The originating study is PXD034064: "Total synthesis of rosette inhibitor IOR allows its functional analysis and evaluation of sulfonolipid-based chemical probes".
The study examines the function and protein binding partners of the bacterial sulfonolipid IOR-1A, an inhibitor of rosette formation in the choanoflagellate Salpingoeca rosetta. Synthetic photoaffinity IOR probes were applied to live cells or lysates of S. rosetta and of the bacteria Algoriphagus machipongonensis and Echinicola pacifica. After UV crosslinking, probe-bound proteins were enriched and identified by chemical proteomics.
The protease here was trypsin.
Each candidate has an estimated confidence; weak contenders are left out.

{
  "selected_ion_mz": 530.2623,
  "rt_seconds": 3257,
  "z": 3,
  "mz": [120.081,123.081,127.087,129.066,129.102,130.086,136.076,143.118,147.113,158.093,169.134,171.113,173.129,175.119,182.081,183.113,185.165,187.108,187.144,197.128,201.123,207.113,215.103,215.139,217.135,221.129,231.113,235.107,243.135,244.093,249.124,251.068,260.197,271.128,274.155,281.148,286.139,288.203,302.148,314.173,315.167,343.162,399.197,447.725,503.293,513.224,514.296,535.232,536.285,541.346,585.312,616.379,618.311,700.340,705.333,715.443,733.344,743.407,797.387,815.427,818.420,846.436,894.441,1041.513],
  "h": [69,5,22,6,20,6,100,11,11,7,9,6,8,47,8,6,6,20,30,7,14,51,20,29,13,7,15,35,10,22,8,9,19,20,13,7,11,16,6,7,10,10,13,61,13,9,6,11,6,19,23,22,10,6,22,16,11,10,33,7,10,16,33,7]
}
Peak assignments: {"imm F": 120.08, "imm Y": 136.08, "AV-CO internal": 143.12, "y1-NH3": 158.09, "AV internal": 171.11, "y1": 175.12, "VS internal": 187.11, "a2": 207.11, "VD internal": 215.10, "b2": 235.11, "AVD internal": 286.14, "VDV internal": 314.17, "y7^2+": 399.20, "y8^2+": 447.73, "y5": 585.31, "y6": 700.34, "y7": 797.39, "y8": 894.44, "y9": 1041.51}
Putative peptide: YAVDVFPPDHVSSR [0.99]
Modifications: none | Theoretical neutral mass: 1587.7682 Da | Explained intensity: 50% | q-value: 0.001 | From protein: Uncharacterized protein (PTSG_12987, F2UPD9) | Species: Salpingoeca rosetta | Order not shown by the fragments: Y1-A2, V3-V5, H10-S13